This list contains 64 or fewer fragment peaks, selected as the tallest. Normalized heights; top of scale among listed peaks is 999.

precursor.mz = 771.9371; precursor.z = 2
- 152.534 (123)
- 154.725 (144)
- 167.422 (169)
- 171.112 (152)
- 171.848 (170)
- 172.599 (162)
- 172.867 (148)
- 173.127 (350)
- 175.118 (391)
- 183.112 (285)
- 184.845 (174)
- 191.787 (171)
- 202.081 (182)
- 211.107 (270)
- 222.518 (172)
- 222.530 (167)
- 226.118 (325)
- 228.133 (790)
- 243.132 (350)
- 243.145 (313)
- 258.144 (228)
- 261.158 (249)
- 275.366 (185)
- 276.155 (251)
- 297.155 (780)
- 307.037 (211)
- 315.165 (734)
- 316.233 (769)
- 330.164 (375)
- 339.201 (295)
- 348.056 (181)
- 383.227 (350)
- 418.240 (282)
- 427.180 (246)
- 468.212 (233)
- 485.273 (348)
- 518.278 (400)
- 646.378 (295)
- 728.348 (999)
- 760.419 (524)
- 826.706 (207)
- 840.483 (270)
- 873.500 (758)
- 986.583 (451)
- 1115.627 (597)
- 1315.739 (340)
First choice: INSLEILNKLEEK - very high, 99%
PTMs: none; Calculated mass: 1541.8665 Da; Explained intensity: 51%; Cleavages seen: 9 of 12; Order not fixed by the main ion series: I1-N2, L10-E11, E12-K13
Marked peaks:
- 202.081: int NS
- 211.107: b2-NH3
- 228.133: b2
- 243.132: int LE
- 243.145: int NK
- 258.144: y2-H2O
- 276.155: y2
- 297.155: b3-H2O
- 315.165: b3
- 330.164: int SLE
- 485.273: int NKLE
- 518.278: y4
- 646.378: y5
- 760.419: y6
- 873.500: y7
- 986.583: y8
- 1115.627: y9
- 1315.739: y11

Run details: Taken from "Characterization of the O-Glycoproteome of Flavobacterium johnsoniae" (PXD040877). Origin (species): Flavobacterium johnsoniae UW101. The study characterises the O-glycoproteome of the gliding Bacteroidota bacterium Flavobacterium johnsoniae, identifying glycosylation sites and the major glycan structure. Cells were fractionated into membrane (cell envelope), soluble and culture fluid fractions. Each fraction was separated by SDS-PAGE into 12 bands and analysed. Experimental condition: strain: UW101; material: soluble fraction; extract: SDS-PAGE gel bands, trypsin digest. The peptides come from proteins digested with trypsin. Spectra were acquired on Orbitrap Fusion Lumos.